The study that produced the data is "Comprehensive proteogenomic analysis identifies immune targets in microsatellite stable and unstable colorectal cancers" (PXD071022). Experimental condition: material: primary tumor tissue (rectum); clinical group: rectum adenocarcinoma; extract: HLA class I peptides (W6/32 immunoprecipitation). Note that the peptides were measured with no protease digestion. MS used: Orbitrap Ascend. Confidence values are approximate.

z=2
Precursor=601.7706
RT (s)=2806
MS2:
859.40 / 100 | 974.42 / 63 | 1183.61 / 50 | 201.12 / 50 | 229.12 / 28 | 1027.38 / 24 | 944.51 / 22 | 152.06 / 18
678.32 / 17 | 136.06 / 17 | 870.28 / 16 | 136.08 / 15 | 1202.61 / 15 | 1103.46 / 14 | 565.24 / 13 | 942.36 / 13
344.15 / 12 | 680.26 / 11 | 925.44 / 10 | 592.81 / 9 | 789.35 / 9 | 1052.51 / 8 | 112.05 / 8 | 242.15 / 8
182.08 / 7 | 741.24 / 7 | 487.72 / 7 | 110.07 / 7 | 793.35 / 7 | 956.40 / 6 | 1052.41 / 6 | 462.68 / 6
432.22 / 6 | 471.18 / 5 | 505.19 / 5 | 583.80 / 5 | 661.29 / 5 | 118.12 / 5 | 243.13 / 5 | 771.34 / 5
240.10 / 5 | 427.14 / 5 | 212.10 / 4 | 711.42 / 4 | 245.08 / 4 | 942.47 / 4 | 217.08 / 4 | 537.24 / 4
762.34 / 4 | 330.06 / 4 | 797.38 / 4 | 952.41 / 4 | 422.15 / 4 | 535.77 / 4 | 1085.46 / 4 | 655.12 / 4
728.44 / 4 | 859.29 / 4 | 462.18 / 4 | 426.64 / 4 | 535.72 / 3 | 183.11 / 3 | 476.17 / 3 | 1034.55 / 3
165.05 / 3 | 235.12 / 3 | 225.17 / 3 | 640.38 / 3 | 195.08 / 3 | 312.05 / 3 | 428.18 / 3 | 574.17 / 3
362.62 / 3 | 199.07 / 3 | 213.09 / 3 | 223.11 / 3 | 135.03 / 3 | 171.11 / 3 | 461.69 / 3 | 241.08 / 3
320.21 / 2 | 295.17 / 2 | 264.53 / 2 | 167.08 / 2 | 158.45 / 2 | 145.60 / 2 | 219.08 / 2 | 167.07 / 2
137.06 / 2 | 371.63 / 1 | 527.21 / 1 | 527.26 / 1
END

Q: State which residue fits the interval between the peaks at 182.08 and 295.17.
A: That is a gap of 113.09, so it matches leucine or isoleucine (L/I) (residue mass 113.08).

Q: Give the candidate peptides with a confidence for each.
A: VEDPTNDHIY - 0.99

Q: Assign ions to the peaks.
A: 182.08 -> y1 | 295.17 -> y2 | 432.22 -> y3 | 661.29 -> y5 | 762.34 -> y6 | 859.40 -> y7 | 974.42 -> y8 | 487.72 -> y8^2 | 1103.46 -> y9 | 229.12 -> b2 | 344.15 -> b3 | 956.40 -> y8-H2O | 1085.46 -> y9-H2O | 201.12 -> a2 | 213.09 -> internal-DP | 217.08 -> internal-ED-CO | 245.08 -> internal-ED | 428.18 -> internal-DPTN | 565.24 -> internal-PTNDH | 678.32 -> internal-PTNDHI | 110.07 -> imm. H | 136.08 -> imm. Y

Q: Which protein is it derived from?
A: Activating signal cointegrator 1 complex subunit 3 (ASCC3, Q8N3C0), residues 1224 to 1233.

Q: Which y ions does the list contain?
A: y1, y2, y3, y5, y6, y7, y8 and y9.

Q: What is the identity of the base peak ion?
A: Identity of m/z 859.40: y7 - the last 7 residues (PTNDHIY), charge 1+.